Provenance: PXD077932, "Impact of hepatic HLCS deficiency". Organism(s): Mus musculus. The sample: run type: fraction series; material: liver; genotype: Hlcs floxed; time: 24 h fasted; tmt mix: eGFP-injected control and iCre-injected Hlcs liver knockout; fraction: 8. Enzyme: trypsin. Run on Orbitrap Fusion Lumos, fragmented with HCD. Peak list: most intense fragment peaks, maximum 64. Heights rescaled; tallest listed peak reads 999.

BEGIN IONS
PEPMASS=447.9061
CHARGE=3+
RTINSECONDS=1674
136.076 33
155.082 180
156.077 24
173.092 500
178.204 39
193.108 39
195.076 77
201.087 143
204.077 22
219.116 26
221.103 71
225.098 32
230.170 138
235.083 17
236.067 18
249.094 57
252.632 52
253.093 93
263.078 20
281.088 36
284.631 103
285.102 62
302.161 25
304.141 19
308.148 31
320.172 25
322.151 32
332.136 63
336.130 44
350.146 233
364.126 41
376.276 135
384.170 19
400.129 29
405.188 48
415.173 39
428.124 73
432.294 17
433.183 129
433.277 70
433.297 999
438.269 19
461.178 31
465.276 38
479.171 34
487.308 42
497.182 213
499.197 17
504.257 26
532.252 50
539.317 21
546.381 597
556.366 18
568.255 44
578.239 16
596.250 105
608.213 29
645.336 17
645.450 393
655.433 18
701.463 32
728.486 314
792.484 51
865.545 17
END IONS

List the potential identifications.
AEPDHM[+15.9949]VLGK[+229.1629], probability 99%

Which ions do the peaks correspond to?
- a2, 173.092
- b2, 201.087
- DH-CO internal, 225.098
- tag ion, 230.170
- DH internal, 253.093
- HM[+15.9949] internal, 285.102
- PDH internal, 350.146
- y1, 376.276
- HM[+15.9949]V internal, 384.170
- DHM[+15.9949] internal, 400.129
- y6-CH4SO++, 433.277
- y2, 433.297
- y6++, 465.276
- PDHM[+15.9949] internal, 497.182
- DHM[+15.9949]V internal, 499.197
- y3, 546.381
- PDHM[+15.9949]V internal, 596.250
- y4, 645.450
- y5-CH4SO, 728.486
- y5, 792.484
- y6-CH4SO, 865.545

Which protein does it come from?
Isoleucine--tRNA ligase, cytoplasmic (Iars1, Q8BU30), residues 894 to 903.

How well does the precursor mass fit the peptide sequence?
Taking 447.9060 as the calculated m/z, the error equals +0.3 ppm.

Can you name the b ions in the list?
b2.